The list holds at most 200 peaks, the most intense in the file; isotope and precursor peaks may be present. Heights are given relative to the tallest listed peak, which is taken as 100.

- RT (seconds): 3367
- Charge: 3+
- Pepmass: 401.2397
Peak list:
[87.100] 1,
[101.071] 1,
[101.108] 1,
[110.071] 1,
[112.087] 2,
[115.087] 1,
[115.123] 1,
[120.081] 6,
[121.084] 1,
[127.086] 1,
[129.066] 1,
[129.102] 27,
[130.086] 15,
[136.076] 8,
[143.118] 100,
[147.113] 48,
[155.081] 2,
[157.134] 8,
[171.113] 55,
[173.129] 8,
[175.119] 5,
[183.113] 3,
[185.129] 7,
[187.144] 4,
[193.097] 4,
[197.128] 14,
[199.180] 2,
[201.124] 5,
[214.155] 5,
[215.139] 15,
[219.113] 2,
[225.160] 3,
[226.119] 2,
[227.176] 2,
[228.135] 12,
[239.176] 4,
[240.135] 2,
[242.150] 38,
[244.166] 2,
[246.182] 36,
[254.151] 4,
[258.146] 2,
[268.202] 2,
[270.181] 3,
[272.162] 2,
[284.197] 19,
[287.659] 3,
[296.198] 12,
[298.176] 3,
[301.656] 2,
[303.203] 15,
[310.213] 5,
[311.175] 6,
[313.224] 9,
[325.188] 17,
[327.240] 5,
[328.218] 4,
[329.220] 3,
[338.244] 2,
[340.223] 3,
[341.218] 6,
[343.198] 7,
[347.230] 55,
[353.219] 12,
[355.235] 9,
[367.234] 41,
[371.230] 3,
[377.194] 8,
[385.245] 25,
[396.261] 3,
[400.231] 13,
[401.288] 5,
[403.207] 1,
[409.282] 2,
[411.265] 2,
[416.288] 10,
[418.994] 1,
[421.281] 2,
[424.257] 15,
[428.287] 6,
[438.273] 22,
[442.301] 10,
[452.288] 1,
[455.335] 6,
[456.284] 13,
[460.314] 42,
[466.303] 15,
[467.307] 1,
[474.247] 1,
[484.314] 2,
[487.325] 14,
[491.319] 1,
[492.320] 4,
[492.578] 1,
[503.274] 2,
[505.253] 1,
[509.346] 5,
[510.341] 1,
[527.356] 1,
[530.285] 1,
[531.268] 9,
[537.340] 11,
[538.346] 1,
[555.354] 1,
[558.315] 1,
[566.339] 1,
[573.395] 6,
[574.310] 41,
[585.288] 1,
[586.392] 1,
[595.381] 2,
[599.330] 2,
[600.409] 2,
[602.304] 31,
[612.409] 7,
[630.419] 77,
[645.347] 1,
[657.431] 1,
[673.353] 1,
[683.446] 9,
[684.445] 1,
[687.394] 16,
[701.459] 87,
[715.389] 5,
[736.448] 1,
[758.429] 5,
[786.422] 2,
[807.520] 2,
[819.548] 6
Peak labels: 101.11 [immonium K] | 112.09 [immonium R-NH3] | 129.10 [y1-H2O] | 130.09 [y1-NH3] | 136.08 [immonium Y] | 147.11 [y1] | 193.10 [a2] | 244.17 [y5^2] | 246.18 [y2] | 301.66 [b6^2] | 303.20 [y3] | 377.19 [b3] | 416.29 [y4] | 474.25 [b4] | 487.33 [y5] | 491.32 [y10^2] | 503.27 [a5] | 531.27 [b5] | 574.31 [a6] | 600.41 [y6] | 602.30 [b6] | 687.39 [a7] | 715.39 [b7] | 758.43 [a8] | 786.42 [b8]
Top candidate: GYRPGAIALGVK
Match probability: 0.99
PTMs: none
Calculated monoisotopic mass: 1200.6979 Da
Precursor error: -0.5 ppm
Explained intensity: 24%
Bonds covered: 10 of 11
Precursor neutral mass: 1200.697 Da
Probably co-isolated: VAGILTVK, 2+, precursor 400.77. Ions: 171.11 [b2] | 228.14 [b3] | 341.22 [b4] | 347.23 [y3] | 460.31 [y4] | 555.35 [b6] | 573.40 [y5] | 630.42 [y6] | 701.46 [y7]

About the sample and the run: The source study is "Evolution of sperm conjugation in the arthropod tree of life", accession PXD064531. Sample conditions: organism: Cuerna striata; material: spermatostyles (pooled from several males); extract: SDS-PAGE gel slice, in-gel tryptic digest; fraction: gel slice 2. Digested with trypsin. What were the spectra measured on? Orbitrap Fusion Lumos.